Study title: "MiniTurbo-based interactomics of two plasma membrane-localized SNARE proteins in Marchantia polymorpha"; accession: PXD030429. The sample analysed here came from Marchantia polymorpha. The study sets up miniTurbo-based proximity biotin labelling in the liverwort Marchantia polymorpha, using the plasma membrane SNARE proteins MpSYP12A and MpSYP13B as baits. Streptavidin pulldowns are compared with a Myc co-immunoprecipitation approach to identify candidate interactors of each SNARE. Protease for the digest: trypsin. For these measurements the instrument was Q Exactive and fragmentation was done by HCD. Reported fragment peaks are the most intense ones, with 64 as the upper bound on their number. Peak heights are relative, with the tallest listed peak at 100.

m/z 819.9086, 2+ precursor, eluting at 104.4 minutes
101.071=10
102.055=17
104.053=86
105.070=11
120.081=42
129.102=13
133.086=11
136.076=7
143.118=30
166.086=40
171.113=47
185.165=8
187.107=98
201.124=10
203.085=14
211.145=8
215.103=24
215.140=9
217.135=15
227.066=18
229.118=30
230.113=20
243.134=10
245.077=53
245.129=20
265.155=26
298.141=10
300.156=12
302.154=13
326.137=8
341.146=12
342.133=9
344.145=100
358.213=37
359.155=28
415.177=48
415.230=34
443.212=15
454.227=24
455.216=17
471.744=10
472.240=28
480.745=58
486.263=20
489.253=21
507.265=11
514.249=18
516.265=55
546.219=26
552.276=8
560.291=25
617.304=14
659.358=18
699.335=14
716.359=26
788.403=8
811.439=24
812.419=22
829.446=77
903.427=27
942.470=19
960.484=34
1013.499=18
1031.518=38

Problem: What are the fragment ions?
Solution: 166.086: y1, 265.155: y2, 230.113: b2, 359.155: b3, 472.240: b4, 716.359: b6, 829.446: b7, 960.484: b8, 1031.518: b9, 341.146: b3-H2O, 342.133: b3-NH3, 454.227: b4-H2O, 455.216: b4-NH3, 699.335: b6-NH3, 811.439: b7-H2O, 812.419: b7-NH3, 942.470: b8-H2O, 101.071: a1, 300.156: AVE internal, 302.154: MAV internal, 326.137: VED-H2O internal, 344.145: VED internal, 358.213: LPF internal, 443.212: VEDV internal, 489.253: PFLM internal, 560.291: PFLMA internal, 659.358: PFLMAV internal, 102.055: E immonium, 104.053: M immonium, 120.081: F immonium

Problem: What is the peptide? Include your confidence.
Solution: QTELPFLMAVEDVF
Reliability: 99%
Close rivals: none